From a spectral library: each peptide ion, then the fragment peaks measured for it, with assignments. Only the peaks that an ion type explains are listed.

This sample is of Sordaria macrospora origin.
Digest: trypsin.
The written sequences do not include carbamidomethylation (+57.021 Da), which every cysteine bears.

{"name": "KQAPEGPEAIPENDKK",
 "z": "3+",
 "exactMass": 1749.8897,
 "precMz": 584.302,
 "mz": [730.3718, 908.4376, 129.1024, 837.4041, 611.3096, 456.1719, 147.1127, 275.2078, 227.1019, 328.1985, 365.6880, 712.3527, 504.2795, 510.2140, 554.2906, 633.3164, 298.1406, 199.1078],
 "I": [100, 33, 30, 26, 19, 18, 12, 12, 10, 7, 6, 5, 5, 4, 4, 4, 3, 2],
 "annotation": ["y6", "b9", "y1-H2O", "b8", "b6", "int(PEND)", "y1", "y2", "int(PE)", "b3", "y6²⁺", "y13²⁺", "y4", "int(PEGPE)", "b5", "y5", "int(APE)", "int(PE-CO)"]}
How sure: 99%

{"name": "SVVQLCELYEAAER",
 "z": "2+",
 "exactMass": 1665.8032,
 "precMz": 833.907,
 "mz": [1140.4979, 1253.5835, 738.3406, 187.1077, 980.4679, 1381.6362, 228.1341, 851.4246, 159.1124, 171.1491, 575.2775, 1364.6101, 446.2348, 286.1754, 682.3186, 175.1185, 199.1439, 136.0753, 414.2316, 527.3169],
 "I": [100, 84, 33, 32, 31, 30, 30, 26, 24, 24, 17, 15, 14, 13, 11, 11, 10, 9, 7, 5],
 "annotation": ["y9", "y10", "y6", "b2", "y8", "y11", "int(VQ)", "y7", "a2", "int(VV-CO)", "y5", "y11-NH3", "y4", "b3", "y11-H2O²⁺", "y1", "int(VV)", "imm Y", "b4", "b5"]}
How sure: 99%